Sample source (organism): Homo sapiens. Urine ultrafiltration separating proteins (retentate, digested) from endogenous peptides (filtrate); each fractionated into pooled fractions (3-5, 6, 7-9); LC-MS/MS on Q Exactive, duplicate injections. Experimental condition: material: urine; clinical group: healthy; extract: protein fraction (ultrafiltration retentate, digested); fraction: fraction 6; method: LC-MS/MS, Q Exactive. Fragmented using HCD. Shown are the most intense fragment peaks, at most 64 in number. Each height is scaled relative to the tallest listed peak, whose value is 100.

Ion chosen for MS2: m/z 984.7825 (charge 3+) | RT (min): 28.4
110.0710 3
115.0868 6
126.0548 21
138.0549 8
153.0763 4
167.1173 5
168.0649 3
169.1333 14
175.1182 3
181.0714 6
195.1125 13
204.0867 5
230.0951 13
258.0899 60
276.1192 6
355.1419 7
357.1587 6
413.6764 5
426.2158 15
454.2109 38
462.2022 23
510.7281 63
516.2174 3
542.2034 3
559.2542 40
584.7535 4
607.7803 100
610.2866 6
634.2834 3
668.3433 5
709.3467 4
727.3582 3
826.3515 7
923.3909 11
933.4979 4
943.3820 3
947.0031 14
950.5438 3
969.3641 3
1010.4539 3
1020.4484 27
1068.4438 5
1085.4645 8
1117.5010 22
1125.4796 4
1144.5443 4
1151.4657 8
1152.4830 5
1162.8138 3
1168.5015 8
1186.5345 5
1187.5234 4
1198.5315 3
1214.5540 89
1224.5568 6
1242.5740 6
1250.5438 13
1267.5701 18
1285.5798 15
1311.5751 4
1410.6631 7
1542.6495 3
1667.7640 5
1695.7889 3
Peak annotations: 175.1182 [y1+ +R] | 826.3515 [y6+] | 413.6764 [y6++] | 923.3909 [y7+ +P] | 462.2022 [y7++] | 1020.4484 [y8+ +P] | 510.7281 [y8++] | 1117.5010 [y9+ +P] | 559.2542 [y9++] | 1214.5540 [y10+ +P] | 607.7803 [y10++] | 1410.6631 [y12+ +PV] | 1667.7640 [y14+ +PC(cam)] | 181.0714 [b1+ +(carb)-H] | 1085.4645 [b9+] | 1285.5798 [b11+ +TV] | 1542.6495 [b13+ +PC(cam)] | 542.2034 [b4-NH3+] | 969.3641 [b8-NH3+] | 1068.4438 [b9-NH3+] | 1168.5015 [b10-H2O+] | 584.7535 [b10-H2O++] | 1267.5701 [b11-H2O+] | 634.2834 [b11-H2O++] | 153.0763 [a1+] | 167.1173 [internal-PP-CO] | 195.1125 [internal-PP] | 230.0951 [internal-PC(cam)-CO] | 258.0899 [internal-PC(cam)] | 355.1419 [internal-PC(cam)P] | 357.1587 [internal-VPC(cam)] | 454.2109 [internal-VPC(cam)P] | 110.0710 [immonium H]
Proposed peptides:
#1 (carb)-HYTNPSQDVTVPC(cam)PVPPPPPC(cam)C(cam)HPR 90%
Theoretical neutral mass: 2951.3265 Da | Precursor error: -0.3 ppm | Matched intensity: 76% | Order not shown by the fragments: Y2-V9, T10-V11, P12-C13, P14-V15, P20-P24